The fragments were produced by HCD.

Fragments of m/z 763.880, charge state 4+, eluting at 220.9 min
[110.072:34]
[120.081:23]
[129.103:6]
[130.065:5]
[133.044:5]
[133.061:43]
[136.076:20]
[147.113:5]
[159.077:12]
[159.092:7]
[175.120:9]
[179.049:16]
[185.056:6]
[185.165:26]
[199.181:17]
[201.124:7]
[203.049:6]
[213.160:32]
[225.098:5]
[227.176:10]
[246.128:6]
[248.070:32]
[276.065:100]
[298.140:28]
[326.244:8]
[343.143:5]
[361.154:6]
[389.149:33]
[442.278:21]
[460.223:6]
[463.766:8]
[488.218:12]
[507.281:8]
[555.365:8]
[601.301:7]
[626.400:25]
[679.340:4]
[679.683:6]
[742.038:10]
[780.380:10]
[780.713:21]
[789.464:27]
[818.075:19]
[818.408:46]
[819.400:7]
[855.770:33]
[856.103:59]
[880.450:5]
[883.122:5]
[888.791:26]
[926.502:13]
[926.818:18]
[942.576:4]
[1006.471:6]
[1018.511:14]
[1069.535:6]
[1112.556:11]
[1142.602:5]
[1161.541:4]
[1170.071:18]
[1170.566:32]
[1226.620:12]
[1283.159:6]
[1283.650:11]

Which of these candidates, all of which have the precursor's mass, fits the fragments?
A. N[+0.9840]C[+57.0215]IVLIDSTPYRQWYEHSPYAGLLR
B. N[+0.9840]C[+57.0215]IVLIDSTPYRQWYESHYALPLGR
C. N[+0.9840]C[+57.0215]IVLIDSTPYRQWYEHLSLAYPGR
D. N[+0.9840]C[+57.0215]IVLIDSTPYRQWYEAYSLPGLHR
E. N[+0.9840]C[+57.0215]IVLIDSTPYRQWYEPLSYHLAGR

Which one? B, N[+0.9840]C[+57.0215]IVLIDSTPYRQWYESHYALPLGR. Count of matched b and y ions: 20 for A, 23 for B, 19 for C, 19 for D and 19 for E.

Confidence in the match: 0.99
Peak labels:
m/z 175.12: y1
m/z 442.28: y4
m/z 555.37: y5
m/z 626.40: y6
m/z 789.46: y7
m/z 463.77: y8++
m/z 507.28: y9++
m/z 1142.60: y10
m/z 1018.51: y16++
m/z 679.34: y16+++
m/z 1112.56: y18++
m/z 742.04: y18+++
m/z 1170.07: y19++
m/z 780.38: y19+++
m/z 1226.62: y20++
m/z 818.08: y20+++
m/z 1283.16: y21++
m/z 855.77: y21+++
m/z 888.79: y22+++
m/z 276.07: b2
m/z 389.15: b3
m/z 488.22: b4
m/z 601.30: b5
m/z 1161.54: y19-NH3++
m/z 248.07: a2
m/z 361.15: a3
m/z 460.22: a4
m/z 185.17: internal IV-CO
m/z 199.18: internal LI-CO
m/z 213.16: internal IV
m/z 225.10: internal SH
m/z 227.18: internal LI
m/z 326.24: internal IVL
m/z 110.07: immonium H
m/z 133.04: immonium C(cam)
m/z 136.08: immonium Y
m/z 159.09: immonium W
m/z 780.71: y19+++ M+1
m/z 818.41: y20+++ M+1
m/z 856.10: y21+++ M+1
m/z 1170.57: y19++ M+1
m/z 1283.65: y21++ M+1